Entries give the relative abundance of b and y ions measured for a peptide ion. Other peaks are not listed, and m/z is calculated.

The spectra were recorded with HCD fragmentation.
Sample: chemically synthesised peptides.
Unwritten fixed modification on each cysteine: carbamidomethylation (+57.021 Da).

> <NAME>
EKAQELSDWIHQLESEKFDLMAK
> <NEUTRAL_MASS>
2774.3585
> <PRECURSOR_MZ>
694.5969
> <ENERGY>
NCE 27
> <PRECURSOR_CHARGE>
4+
- 147.113: 28 [y(1)]
- 218.150: 18 [y(2)]
- 258.145: 19 [b(2)]
- 329.182: 26 [b(3)]
- 349.190: 5 [y(3)]
- 362.689: 6 [y(6)++]
- 426.736: 16 [y(7)++]
- 457.241: 7 [b(4)]
- 462.274: 26 [y(4)]
- 491.257: 3 [y(8)++]
- 525.933: 46 [y(13)+++]
- 526.935: 3 [b(13)+++]
- 534.773: 38 [y(9)++]
- 544.256: 4 [b(9)++]
- 563.627: 11 [y(14)+++]
- 577.301: 12 [y(5)]
- 586.283: 10 [b(5)]
- 599.295: 4 [y(10)++]
- 600.798: 4 [b(10)++]
- 625.654: 50 [y(15)+++]
- 655.837: 18 [y(11)++]
- 663.996: 13 [y(16)+++]
- 669.328: 19 [b(11)++]
- 693.007: 35 [y(17)+++]
- 699.367: 5 [b(6)]
- 719.866: 29 [y(12)++]
- 724.370: 48 [y(6)]
- 730.701: 37 [y(18)+++]
- 733.357: 7 [b(12)++]
- 772.038: 10 [b(19)+++]
- 773.716: 31 [y(19)+++]
- 788.395: 94 [y(13)++]
- 789.899: 11 [b(13)++]
- 816.402: 23 [y(20)+++]
- 840.081: 100 [y(21)+++]
- 844.937: 21 [y(14)++]
- 852.465: 9 [y(7)]
- 853.413: 7 [b(21)+++]
- 854.420: 16 [b(14)++]
- 877.092: 10 [b(22)+++]
- 901.426: 22 [b(8)]
- 937.977: 9 [y(15)++]
- 962.458: 13 [b(16)++]
- 995.491: 11 [y(16)++]
- 1039.007: 28 [y(17)++]
- 1068.539: 4 [y(9)]
- 1087.505: 12 [b(9)]
- 1095.549: 16 [y(18)++]
- 1160.070: 22 [y(19)++]
- 1197.582: 4 [y(10)]
- 1200.589: 6 [b(10)]
//

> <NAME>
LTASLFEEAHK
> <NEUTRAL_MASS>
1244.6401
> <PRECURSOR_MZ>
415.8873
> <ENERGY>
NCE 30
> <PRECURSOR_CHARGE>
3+
- 147.113: 29 [y(1)]
- 215.139: 25 [b(2)]
- 284.172: 26 [y(2)]
- 355.209: 35 [y(3)]
- 373.208: 6 [b(4)]
- 380.685: 15 [y(6)++]
- 437.227: 19 [y(7)++]
- 480.743: 23 [y(8)++]
- 484.251: 25 [y(4)]
- 486.292: 3 [b(5)]
- 516.261: 17 [y(9)++]
- 566.785: 7 [y(10)++]
- 613.294: 49 [y(5)]
- 760.362: 100 [y(6)]
- 873.446: 22 [y(7)]
- 960.479: 42 [y(8)]
- 962.483: 4 [b(9)]
- 1031.516: 4 [y(9)]
//

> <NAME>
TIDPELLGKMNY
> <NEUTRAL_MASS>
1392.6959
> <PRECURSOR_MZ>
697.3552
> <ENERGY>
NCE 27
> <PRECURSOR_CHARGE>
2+
- 182.081: 11 [y(1)]
- 215.139: 57 [b(2)]
- 296.124: 12 [y(2)]
- 330.166: 65 [b(3)]
- 363.186: 1 [y(6)++]
- 419.728: 1 [y(7)++]
- 427.165: 6 [y(3)]
- 427.219: 5 [b(4)]
- 484.250: 1 [y(8)++]
- 532.776: 100 [y(9)++]
- 549.797: 1 [b(10)++]
- 555.260: 10 [y(4)]
- 556.261: 9 [b(5)]
- 590.289: 17 [y(10)++]
- 606.818: 2 [b(11)++]
- 612.281: 66 [y(5)]
- 646.831: 1 [y(11)++]
- 669.345: 13 [b(6)]
- 725.365: 42 [y(6)]
- 782.429: 9 [b(7)]
- 838.449: 24 [y(7)]
- 839.451: 8 [b(8)]
- 967.492: 9 [y(8)]
- 1064.544: 71 [y(9)]
- 1098.586: 6 [b(10)]
- 1179.571: 46 [y(10)]
- 1212.629: 2 [b(11)]
- 1292.656: 1 [y(11)]
//

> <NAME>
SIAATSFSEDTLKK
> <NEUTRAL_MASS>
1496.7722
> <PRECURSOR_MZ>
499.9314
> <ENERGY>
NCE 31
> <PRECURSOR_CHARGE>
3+
- 147.113: 82 [y(1)]
- 201.123: 50 [b(2)]
- 272.160: 13 [b(3)]
- 275.208: 9 [y(2)]
- 484.258: 8 [y(8)++]
- 489.340: 5 [y(4)]
- 527.774: 21 [y(9)++]
- 578.298: 52 [y(10)++]
- 604.366: 5 [y(5)]
- 613.817: 31 [y(11)++]
- 649.335: 100 [y(12)++]
- 676.341: 45 [b(13)++]
- 733.409: 8 [y(6)]
- 820.441: 32 [y(7)]
- 967.509: 27 [y(8)]
- 1054.542: 26 [y(9)]
- 1155.589: 12 [y(10)]
//

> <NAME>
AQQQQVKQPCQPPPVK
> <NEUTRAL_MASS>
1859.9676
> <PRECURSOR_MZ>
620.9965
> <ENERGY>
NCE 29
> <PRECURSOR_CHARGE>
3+
- 147.113: 13 [y(1)]
- 200.103: 67 [b(2)]
- 246.181: 2 [y(2)]
- 269.173: 3 [y(5)++]
- 328.162: 18 [b(3)]
- 343.234: 10 [y(3)]
- 406.225: 2 [b(7)++]
- 413.218: 1 [y(7)++]
- 440.287: 21 [y(4)]
- 456.220: 6 [b(4)]
- 461.744: 45 [y(8)++]
- 470.254: 5 [b(8)++]
- 525.774: 4 [y(9)++]
- 537.340: 95 [y(5)]
- 584.279: 10 [b(5)]
- 589.821: 34 [y(10)++]
- 598.796: 1 [b(10)++]
- 639.355: 24 [y(11)++]
- 662.825: 2 [b(11)++]
- 683.347: 11 [b(6)]
- 703.385: 27 [y(12)++]
- 767.414: 28 [y(13)++]
- 811.442: 4 [b(7)]
- 825.429: 8 [y(7)]
- 831.443: 73 [y(14)++]
- 895.473: 2 [y(15)++]
- 922.482: 100 [y(8)]
- 939.501: 15 [b(8)]
- 1050.540: 14 [y(9)]
- 1178.635: 11 [y(10)]
- 1277.703: 4 [y(11)]
- 1324.643: 2 [b(11)]
- 1405.762: 2 [y(12)]
//

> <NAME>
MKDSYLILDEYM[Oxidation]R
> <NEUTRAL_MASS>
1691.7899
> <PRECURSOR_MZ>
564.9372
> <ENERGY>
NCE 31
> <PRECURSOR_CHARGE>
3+
- 175.119: 13 [y(1)]
- 243.112: 2 [y(3)++]
- 260.143: 4 [b(2)]
- 322.154: 6 [y(2)]
- 365.147: 2 [y(5)++]
- 369.678: 3 [b(6)++]
- 375.170: 6 [b(3)]
- 421.689: 9 [y(6)++]
- 426.220: 3 [b(7)++]
- 462.202: 4 [b(4)]
- 485.218: 31 [y(3)]
- 540.276: 1 [b(9)++]
- 614.260: 40 [y(4)]
- 625.265: 16 [b(5)]
- 729.287: 100 [y(5)]
- 738.349: 82 [b(6)]
- 781.382: 2 [y(12)++]
- 842.371: 59 [y(6)]
- 851.433: 52 [b(7)]
- 955.455: 6 [y(7)]
- 964.517: 2 [b(8)]
- 1079.544: 1 [b(9)]
//

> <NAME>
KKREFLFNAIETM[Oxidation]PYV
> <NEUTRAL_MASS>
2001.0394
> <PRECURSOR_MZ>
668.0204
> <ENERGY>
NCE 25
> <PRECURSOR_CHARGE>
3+
- 118.086: 2 [y(1)]
- 129.102: 1 [b(2)++]
- 281.150: 3 [y(2)]
- 378.202: 25 [y(3)]
- 475.285: 1 [b(7)++]
- 525.238: 1 [y(4)]
- 532.306: 1 [b(8)++]
- 567.825: 2 [b(9)++]
- 624.367: 4 [b(10)++]
- 688.888: 5 [b(11)++]
- 739.412: 9 [b(12)++]
- 812.929: 100 [b(13)++]
- 861.456: 2 [b(14)++]
- 942.987: 5 [b(15)++]
- 1247.726: 1 [b(10)]
//

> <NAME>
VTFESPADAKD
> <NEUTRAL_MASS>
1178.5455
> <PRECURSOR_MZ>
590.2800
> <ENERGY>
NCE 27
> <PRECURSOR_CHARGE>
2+
- 134.045: 16 [y(1)]
- 201.123: 90 [b(2)]
- 262.140: 19 [y(2)]
- 333.177: 20 [y(3)]
- 352.167: 5 [y(7)++]
- 448.204: 19 [y(4)]
- 477.234: 11 [b(4)]
- 490.222: 27 [y(9)++]
- 519.241: 7 [y(5)]
- 523.761: 15 [b(10)++]
- 540.746: 18 [y(10)++]
- 616.294: 60 [y(6)]
- 703.326: 65 [y(7)]
- 832.368: 41 [y(8)]
- 979.437: 100 [y(9)]
- 1080.484: 34 [y(10)]
//

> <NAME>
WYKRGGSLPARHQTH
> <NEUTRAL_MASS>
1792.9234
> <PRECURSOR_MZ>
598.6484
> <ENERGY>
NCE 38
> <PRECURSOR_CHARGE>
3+
- 156.077: 100 [y(1)]
- 257.124: 15 [y(2)]
- 385.183: 2 [y(3)]
- 423.720: 12 [y(7)++]
- 522.242: 3 [y(4)]
- 636.852: 15 [b(11)++]
- 691.367: 8 [b(5)]
- 705.381: 13 [b(12)++]
- 722.898: 7 [y(13)++]
- 749.380: 6 [y(6)]
- 769.410: 16 [b(13)++]
- 804.429: 11 [y(14)++]
- 819.934: 8 [b(14)++]
- 835.421: 3 [b(7)]
- 846.433: 21 [y(7)]
- 948.505: 9 [b(8)]
//